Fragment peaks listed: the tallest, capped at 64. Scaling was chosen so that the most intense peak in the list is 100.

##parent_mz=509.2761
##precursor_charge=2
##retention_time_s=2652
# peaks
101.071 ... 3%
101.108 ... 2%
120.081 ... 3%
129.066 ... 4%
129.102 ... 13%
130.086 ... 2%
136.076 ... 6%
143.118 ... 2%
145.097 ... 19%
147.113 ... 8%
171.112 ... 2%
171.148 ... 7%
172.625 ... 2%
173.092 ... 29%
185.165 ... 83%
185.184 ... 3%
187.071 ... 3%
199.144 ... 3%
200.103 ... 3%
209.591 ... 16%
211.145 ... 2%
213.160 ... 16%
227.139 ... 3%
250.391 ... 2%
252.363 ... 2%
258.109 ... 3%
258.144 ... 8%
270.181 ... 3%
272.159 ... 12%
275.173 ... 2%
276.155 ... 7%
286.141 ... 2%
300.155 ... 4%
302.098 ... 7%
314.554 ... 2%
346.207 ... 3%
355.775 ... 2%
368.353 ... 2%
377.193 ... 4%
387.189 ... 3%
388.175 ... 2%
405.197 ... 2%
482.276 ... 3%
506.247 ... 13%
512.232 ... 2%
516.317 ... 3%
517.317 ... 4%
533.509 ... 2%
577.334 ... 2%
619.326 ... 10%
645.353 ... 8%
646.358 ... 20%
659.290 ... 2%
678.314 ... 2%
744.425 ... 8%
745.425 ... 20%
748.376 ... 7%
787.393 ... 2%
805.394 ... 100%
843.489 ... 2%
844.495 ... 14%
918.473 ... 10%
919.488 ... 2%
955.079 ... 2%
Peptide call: VIGEITEEK
Posterior probability: 0.99
Error: -1.3 ppm | Intensity explained: 56% | Backbone bonds with an ion: 8 of 8 | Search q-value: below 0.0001 | Precursor neutral mass: 1016.538 Da | Residues the ladder does not order: none
Annotated peaks:
imm K 101.108
y1-18 129.102
y1-17 130.086
internal IG-28 143.118
y1 147.113
internal IG 171.112
a2 185.165
internal GE 187.071
b2 213.160
y2-18 258.144
b3 270.181
y2 276.155
internal IGE 300.155
y3-18 387.189
y3-17 388.175
y3 405.197
y4 506.247
y5 619.326
y6 748.376
y7-18 787.393
y7 805.394
y8 918.473
Probable second peptide in the scan: TAVVEGLAQK (2+, m/z 508.29): b2 173.092, b3 272.159, y2 275.173, y3 346.207, y5 516.317, y6 645.353, y7 744.425, y8 843.489

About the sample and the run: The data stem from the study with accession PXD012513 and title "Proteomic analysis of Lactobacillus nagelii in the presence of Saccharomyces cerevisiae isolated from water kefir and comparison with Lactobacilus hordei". Digestion enzyme: trypsin. Note that the data were acquired on Q Exactive HF with HCD fragmentation.